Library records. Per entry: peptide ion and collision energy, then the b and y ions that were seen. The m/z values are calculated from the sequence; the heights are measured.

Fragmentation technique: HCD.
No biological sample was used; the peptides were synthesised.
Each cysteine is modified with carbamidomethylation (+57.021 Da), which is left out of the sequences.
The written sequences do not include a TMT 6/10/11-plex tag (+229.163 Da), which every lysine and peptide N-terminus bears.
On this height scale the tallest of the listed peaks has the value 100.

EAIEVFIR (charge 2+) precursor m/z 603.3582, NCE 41
672.3766 100.00 [b4]
175.1190 64.99 [y1]
771.4450 47.00 [b5]
430.2499 32.01 [b2]
543.3340 31.01 [b3]
359.2128 26.00 [b1]
534.3398 25.00 [y4]
847.5036 18.99 [y7]
918.5134 14.00 [b6]
435.2714 7.00 [y3]
288.2030 6.00 [y2]
663.3824 5.00 [y5]
776.4665 5.00 [y6]

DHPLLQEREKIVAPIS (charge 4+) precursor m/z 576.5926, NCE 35
663.3947 100.00 [b13³⁺]
639.7156 32.01 [b12³⁺]
482.2561 30.00 [b2]
345.1971 12.00 [b1]
606.6928 9.00 [b11³⁺]
106.0499 8.00 [y1]
806.4852 7.00 [y12²⁺]
695.7455 6.00 [b14³⁺]
316.1867 5.00 [y3]
733.4402 5.00 [b15³⁺]
346.7001 4.00 [b4²⁺]
241.6317 3.00 [b2²⁺]
749.9432 3.00 [y11²⁺]
110.0706 2.00 [imm(H)]
290.1581 2.00 [b3²⁺]
568.9981 2.00 [b10³⁺]
653.7245 2.00 [y15³⁺]
863.0272 2.00 [y13²⁺]
387.2238 1.00 [y4]
403.2421 1.00 [b5²⁺]
911.5536 1.00 [y14²⁺]

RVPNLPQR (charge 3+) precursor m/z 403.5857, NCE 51
175.1190 100.00 [y1]
400.2303 41.99 [y3]
193.6393 39.99 [b1²⁺]
348.7213 27.00 [b4²⁺]
303.1775 21.00 [y2]
386.2713 16.00 [b1]
696.4354 12.00 [b4]
513.3143 8.00 [y4]
291.6999 6.00 [b3²⁺]
724.4100 6.00 [y6]
627.3573 5.00 [y5]
200.6188 3.00 [y3²⁺]
243.1735 3.00 [b2²⁺]
582.3925 3.00 [b3]
485.3397 2.00 [b2]

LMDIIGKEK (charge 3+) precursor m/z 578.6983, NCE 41
589.3217 100.00 [b3]
343.2543 37.99 [b1]
573.3865 36.01 [y6²⁺]
376.2757 31.01 [y1]
702.4058 31.01 [b4]
919.5977 24.00 [y4]
696.4203 23.00 [y8²⁺]
505.3183 18.99 [y2]
460.3025 17.00 [y4²⁺]
815.4898 16.00 [b5]
474.2948 15.00 [b2]
516.8445 13.00 [y5²⁺]
630.9000 10.00 [y7²⁺]
1032.6818 10.00 [y5]
872.5113 6.00 [b6]
615.3882 4.00 [b7²⁺]
679.9095 4.00 [b8²⁺]
862.5762 4.00 [y3]
1260.7927 3.00 [y7]
1391.8333 3.00 [y8]
431.7917 2.00 [y3²⁺]
1145.7659 2.00 [y6]

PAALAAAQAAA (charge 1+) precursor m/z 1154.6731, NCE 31
724.4555 100.00 [b6]
653.4184 87.99 [b5]
582.3813 71.00 [b4]
795.4926 71.00 [b7]
923.5512 66.02 [b8]
469.2972 58.01 [b3]
994.5883 54.00 [b9]
1065.6254 29.00 [b10]
398.2601 26.00 [b2]

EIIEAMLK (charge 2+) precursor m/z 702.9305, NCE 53
359.2128 100.00 [b1]
472.2969 30.00 [b2]
376.2757 13.00 [y1]
714.4235 11.00 [b4]
585.3809 9.00 [b3]
489.3598 4.00 [y2]
785.4606 3.00 [b5]
620.4003 1.00 [y3]

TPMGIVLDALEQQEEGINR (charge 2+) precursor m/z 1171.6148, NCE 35
331.2179 100.00 [b1]
1286.6335 75.98 [y11]
459.2674 36.01 [y4]
1056.5961 35.01 [b8]
729.4167 30.00 [b5]
1514.7445 30.00 [y13]
828.4851 28.00 [b6]
616.3326 24.00 [b4]
1613.8130 23.00 [y14]
588.3100 22.00 [y5]
973.4697 22.00 [y8]
1401.6605 21.00 [y12]
175.1190 20.00 [y1]
559.3112 18.99 [b3]
1127.6332 15.00 [b9]
941.5692 13.00 [b7]
1783.9185 12.00 [y16]
1215.5964 11.00 [y10]
1102.5123 10.00 [y9]
1240.7173 9.00 [b10]
1369.7599 9.00 [b11]
289.1619 7.00 [y2]
845.4112 7.00 [y7]
1726.8970 7.00 [y15]
717.3526 6.00 [y6]
1006.5095 5.00 [y18²⁺]

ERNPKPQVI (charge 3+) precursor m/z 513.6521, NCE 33
542.3374 100.00 [b5²⁺]
456.2816 77.26 [y4]
315.1821 63.65 [b3²⁺]
654.8931 40.91 [b7²⁺]
258.1606 36.35 [b2²⁺]
590.8638 31.82 [b6²⁺]
231.1703 27.26 [y2]
910.5923 27.26 [y6]
704.4272 22.72 [b8²⁺]
132.1019 18.18 [y1]
359.2128 9.09 [b1]
1024.6353 9.09 [y7]